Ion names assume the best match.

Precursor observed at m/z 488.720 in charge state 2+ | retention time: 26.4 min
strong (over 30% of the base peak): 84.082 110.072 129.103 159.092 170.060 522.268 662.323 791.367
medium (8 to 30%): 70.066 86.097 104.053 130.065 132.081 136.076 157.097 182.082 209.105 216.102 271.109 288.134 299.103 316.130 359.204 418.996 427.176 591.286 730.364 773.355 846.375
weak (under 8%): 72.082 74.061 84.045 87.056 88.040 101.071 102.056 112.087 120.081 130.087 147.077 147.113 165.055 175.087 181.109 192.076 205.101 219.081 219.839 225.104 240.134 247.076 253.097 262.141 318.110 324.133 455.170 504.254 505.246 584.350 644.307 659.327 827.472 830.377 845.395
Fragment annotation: 70.066: immonium P; 88.040: immonium D; 104.053: immonium M; 110.072: immonium H; 112.087: immonium R-NH3; 136.076: immonium Y; 182.082: y1; 219.081: a2; 247.076: b2; 318.110: b3; 324.133: internal DAH; 427.176: a4; 455.170: b4; 504.254: y4-H2O; 505.246: y4-NH3; 522.268: y4; 659.327: y5; 730.364: y6; 845.395: y7
ID: MDAHPSRY (0.99)
PTMs: none | Elemental formula: C41H61N13O13S | Calculated monoisotopic mass: 975.4233 Da | Intensity explained: 30% | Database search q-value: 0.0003 | Precursor neutral mass: 975.425 Da | Stretches of unproven order: P5-R7

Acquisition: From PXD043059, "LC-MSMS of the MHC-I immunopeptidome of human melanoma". Organism of origin: Homo sapiens. Recorded for this sample: extract: MHC class I immunoprecipitated peptides. These are peptides measured without any protease digest. For these measurements the instrument was orbitrap.